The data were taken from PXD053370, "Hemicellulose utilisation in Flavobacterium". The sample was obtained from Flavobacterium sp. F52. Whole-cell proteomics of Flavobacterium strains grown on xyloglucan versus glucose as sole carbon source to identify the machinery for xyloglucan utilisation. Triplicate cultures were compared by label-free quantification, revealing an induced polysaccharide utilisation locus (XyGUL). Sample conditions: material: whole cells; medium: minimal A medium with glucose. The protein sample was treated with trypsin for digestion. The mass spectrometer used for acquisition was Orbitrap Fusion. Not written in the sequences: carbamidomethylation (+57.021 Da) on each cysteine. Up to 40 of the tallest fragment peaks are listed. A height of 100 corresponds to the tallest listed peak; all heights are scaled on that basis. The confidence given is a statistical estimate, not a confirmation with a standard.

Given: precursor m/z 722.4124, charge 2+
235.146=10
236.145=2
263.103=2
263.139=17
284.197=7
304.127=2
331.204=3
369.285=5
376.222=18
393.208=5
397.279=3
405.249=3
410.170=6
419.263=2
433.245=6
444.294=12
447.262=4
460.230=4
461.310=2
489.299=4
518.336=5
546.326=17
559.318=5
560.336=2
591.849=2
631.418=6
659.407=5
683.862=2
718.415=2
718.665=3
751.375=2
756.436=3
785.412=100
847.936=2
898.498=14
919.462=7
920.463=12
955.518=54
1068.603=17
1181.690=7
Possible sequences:
#1 YVLLGIPEDIGVR (prob. 0.98)
Modified residues: none
Share of listed intensity explained: 80%
Cleavages seen: 8 of 12
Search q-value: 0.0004
Order not fixed by the main ion series: Y1-V2, P7-E8, G11-R13
Fragment matches: a2 235.15, b2 263.14, internal-LLG 284.20, y3 331.20, b3 376.22, y7++ 393.21, internal-LLGI 397.28, y4 444.29, a4 461.31, b4 489.30, a5 518.34, b5 546.33, y5 559.32, a6 631.42, b6 659.41, y7 785.41, y8 898.50, y9 955.52, y10 1068.60, y11 1181.69